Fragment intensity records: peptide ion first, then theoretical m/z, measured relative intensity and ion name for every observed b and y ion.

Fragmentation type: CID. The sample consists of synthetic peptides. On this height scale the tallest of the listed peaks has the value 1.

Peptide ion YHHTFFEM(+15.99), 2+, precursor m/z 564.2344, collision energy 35
mz[166.053]=0.36 "y1"
mz[270.122]=0.01 "b4^2+"
mz[295.096]=0.26 "y2"
mz[301.130]=0.27 "b2"
mz[343.656]=0.02 "b5^2+"
mz[414.173]=0.01 "y6^2+"
mz[417.190]=0.07 "b6^2+"
mz[438.188]=0.21 "b3"
mz[442.164]=0.61 "y3"
mz[481.711]=0.60 "b7^2+"
mz[482.703]=0.53 "y7^2+"
mz[539.236]=0.23 "b4"
mz[589.233]=0.21 "y4"
mz[686.305]=0.51 "b5"
mz[690.280]=0.14 "y5"
mz[827.339]=0.23 "y6"
mz[833.373]=0.68 "b6"
mz[962.416]=1.00 "b7"
mz[964.398]=0.04 "y7"

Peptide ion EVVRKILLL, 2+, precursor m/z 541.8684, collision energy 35
mz[229.118]=0.14 "b2"
mz[245.186]=0.50 "y2"
mz[358.270]=0.07 "y3"
mz[419.779]=0.18 "b7^2+"
mz[427.813]=0.18 "y7^2+"
mz[471.354]=0.11 "y4"
mz[476.321]=1.00 "b8^2+"
mz[477.347]=0.36 "y8^2+"
mz[484.288]=0.14 "b4"
mz[599.449]=0.07 "y5"
mz[612.383]=0.25 "b5"
mz[725.467]=0.75 "b6"
mz[755.550]=0.11 "y6"
mz[838.551]=1.00 "b7"
mz[854.619]=0.18 "y7"
mz[951.635]=0.07 "b8"

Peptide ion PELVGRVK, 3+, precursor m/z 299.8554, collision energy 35
mz[147.113]=0.09 "y1"
mz[227.103]=0.32 "b2"
mz[230.156]=0.05 "y4^2+"
mz[246.181]=0.02 "y2"
mz[279.690]=0.18 "y5^2+"
mz[326.692]=0.48 "b6^2+"
mz[336.232]=1.00 "y6^2+"
mz[340.187]=0.21 "b3"
mz[376.227]=0.18 "b7^2+"
mz[400.753]=0.51 "y7^2+"
mz[402.282]=0.02 "y3"
mz[439.255]=0.02 "b4"
mz[459.304]=0.63 "y4"
mz[558.372]=0.16 "y5"

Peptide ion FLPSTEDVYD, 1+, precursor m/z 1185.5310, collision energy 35
mz[445.245]=0.01 "b4"
mz[675.335]=0.05 "b6"
mz[741.294]=0.02 "y6"
mz[790.362]=0.05 "b7"
mz[889.430]=0.66 "b8"
mz[925.379]=1.00 "y8"
mz[1052.494]=0.45 "b9"

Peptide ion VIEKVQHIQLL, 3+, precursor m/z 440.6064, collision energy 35
mz[132.102]=0.02 "y1"
mz[213.160]=0.04 "b2"
mz[245.186]=0.04 "y2"
mz[342.202]=0.02 "b3"
mz[376.227]=0.01 "y6^2+"
mz[417.745]=0.02 "b7^2+"
mz[425.761]=0.08 "y7^2+"
mz[474.287]=0.01 "b8^2+"
mz[489.808]=0.02 "y8^2+"
mz[538.317]=0.16 "b9^2+"
mz[554.330]=0.24 "y9^2+"
mz[594.859]=1.00 "b10^2+"
mz[610.872]=0.10 "y10^2+"

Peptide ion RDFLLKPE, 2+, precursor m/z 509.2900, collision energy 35
mz[245.113]=0.63 "y2"
mz[272.135]=0.02 "b2"
mz[373.208]=0.06 "y3"
mz[435.763]=0.14 "b7^2+"
mz[486.292]=0.01 "y4"
mz[532.288]=0.02 "b4"
mz[645.372]=0.15 "b5"
mz[746.445]=0.01 "y6"
mz[773.467]=1.00 "b6"

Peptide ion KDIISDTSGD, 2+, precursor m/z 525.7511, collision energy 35
mz[191.066]=0.08 "y2"
mz[244.129]=0.07 "b2"
mz[278.098]=0.08 "y3"
mz[357.213]=0.17 "b3"
mz[379.146]=0.12 "y4"
mz[430.722]=0.03 "b8^2+"
mz[459.232]=0.05 "b9^2+"
mz[470.297]=1.00 "b4"
mz[494.173]=0.23 "y5"
mz[557.329]=0.19 "b5"
mz[581.205]=0.97 "y6"
mz[672.356]=0.13 "b6"
mz[694.289]=0.22 "y7"
mz[773.404]=0.19 "b7"
mz[807.373]=0.02 "y8"
mz[860.436]=0.25 "b8"
mz[917.457]=0.18 "b9"